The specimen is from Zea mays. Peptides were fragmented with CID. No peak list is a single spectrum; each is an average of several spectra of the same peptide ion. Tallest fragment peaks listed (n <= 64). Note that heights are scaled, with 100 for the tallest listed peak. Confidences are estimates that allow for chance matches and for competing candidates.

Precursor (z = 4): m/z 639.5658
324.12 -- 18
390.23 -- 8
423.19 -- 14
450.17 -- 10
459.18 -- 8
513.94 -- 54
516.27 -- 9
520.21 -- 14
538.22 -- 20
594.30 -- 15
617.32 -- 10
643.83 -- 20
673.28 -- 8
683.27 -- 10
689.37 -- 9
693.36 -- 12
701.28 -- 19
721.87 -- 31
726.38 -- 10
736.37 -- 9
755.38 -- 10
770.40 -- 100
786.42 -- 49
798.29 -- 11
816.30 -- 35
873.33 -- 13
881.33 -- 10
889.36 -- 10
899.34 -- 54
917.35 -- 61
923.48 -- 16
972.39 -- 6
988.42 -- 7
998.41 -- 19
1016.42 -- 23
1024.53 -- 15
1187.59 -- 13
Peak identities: 390.23 is y4 | 689.37 is y7 +EVA | 786.42 is y8 +P | 923.48 is y9 +H | 1024.53 is y10 +T | 1187.59 is y11 +Y | 594.30 is y11^2 | 643.83 is y12^2 +V | 693.36 is y13^2 +V | 721.87 is y14^2 +G | 770.40 is y15^2 +P | 513.94 is y15^3 | 324.12 is b3 +EGH | 423.19 is b4 +V | 538.22 is b5 +D | 701.28 is b6 +Y | 816.30 is b7 +D | 917.35 is b8 +T | 459.18 is b8^2 | 1016.42 is b9 +V | 520.21 is b5-H2O | 683.27 is b6-H2O | 798.29 is b7-H2O | 899.34 is b8-H2O | 450.17 is b8-H2O^2 | 998.41 is b9-H2O | 673.28 is a6 | 889.36 is a8 | 988.42 is a9 | 516.27 is PGVVY internal | 617.32 is PGVVYT internal
Ranking:
  EGHVDYDTVPGVVYTHPEVASVGK (99%)
Elemental formula: C114H171N29O38
Intensity explained: 92%
Bond coverage: 16 of 23
Order not fixed by the main ion series: E1-H3, E18-A20, S21-K24